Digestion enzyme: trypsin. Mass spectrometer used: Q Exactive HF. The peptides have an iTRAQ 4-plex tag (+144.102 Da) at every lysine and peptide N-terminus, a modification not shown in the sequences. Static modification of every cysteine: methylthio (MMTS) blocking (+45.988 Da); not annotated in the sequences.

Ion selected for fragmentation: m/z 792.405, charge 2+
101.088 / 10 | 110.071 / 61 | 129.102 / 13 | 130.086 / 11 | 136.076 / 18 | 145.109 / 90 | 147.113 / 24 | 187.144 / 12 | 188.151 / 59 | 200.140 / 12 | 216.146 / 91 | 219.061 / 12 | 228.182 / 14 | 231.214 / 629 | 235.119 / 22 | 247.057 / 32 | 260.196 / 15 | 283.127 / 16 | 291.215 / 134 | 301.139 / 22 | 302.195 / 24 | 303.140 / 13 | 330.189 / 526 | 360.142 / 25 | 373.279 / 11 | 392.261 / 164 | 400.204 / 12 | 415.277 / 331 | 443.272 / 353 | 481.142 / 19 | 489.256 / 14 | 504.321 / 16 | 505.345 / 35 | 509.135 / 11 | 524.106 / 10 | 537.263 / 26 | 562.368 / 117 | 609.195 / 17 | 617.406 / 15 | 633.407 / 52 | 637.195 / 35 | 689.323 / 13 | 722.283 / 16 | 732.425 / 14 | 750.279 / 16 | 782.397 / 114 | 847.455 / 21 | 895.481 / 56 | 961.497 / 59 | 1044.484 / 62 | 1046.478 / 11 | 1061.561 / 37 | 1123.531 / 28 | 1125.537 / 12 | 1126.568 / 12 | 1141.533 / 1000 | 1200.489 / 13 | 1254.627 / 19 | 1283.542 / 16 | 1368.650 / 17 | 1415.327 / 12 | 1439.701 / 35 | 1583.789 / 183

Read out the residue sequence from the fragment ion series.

Precursor m/z = 792.405, charge = 2+, neutral mass = 1582.795 Da.

y ions, from the C-terminus, starting at water plus a proton (19.018):
y1 291.215: +272.197 = K(+144.10)
y2 392.261: +101.046 = T
y3 505.345: +113.084 = L/I
y4 562.368: +57.023 = G
y5 633.407: +71.039 = A
y6 782.397: +148.990 = C(+45.99)
y7 895.481: +113.084 = L/I
y8 1044.484: +149.003 = C(+45.99)
y9 1141.533: +97.049 = P
y10 1254.627: +113.094 = L/I
y11 1368.650: +114.023 = N
The whole peptide (MH+) lies 215.15 above the last y ion, matching A with the terminal +144.10

b-ion ladder, read starting at the N-terminus, from a single proton (1.007):
b1 216.146: +215.139 = A with the terminal +144.10
b2 330.189: +114.043 = N
b3 443.272: +113.083 = L/I
b5 689.323: +246.051 = a gap, perhaps C(+45.99) + P, or D + M

Match = ANIPCLCAGLTK, mass (calc.) = 1582.795 Da. The masses do not tell L from I, so that choice is not read from the ladders.

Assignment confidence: 0.99
Matched peaks:
* 291.215 = y1+
* 392.261 = y2+
* 505.345 = y3+
* 562.368 = y4+
* 633.407 = y5+
* 782.397 = y6+
* 895.481 = y7+
* 1044.484 = y8+
* 1141.533 = y9+
* 1254.627 = y10+
* 1368.650 = y11+
* 216.146 = b1+
* 330.189 = b2+
* 443.272 = b3+
* 689.323 = b5+
* 1123.531 = y9-H2O+
* 188.151 = a1+
* 302.195 = a2+
* 415.277 = a3+
* 1583.789 = precursor+
* 219.061 = internal-PC-CO
* 247.057 = internal-PC
* 360.142 = internal-IPC
* 509.135 = internal-PCLC
* 637.195 = internal-PCLCAG
* 145.109 = whole tag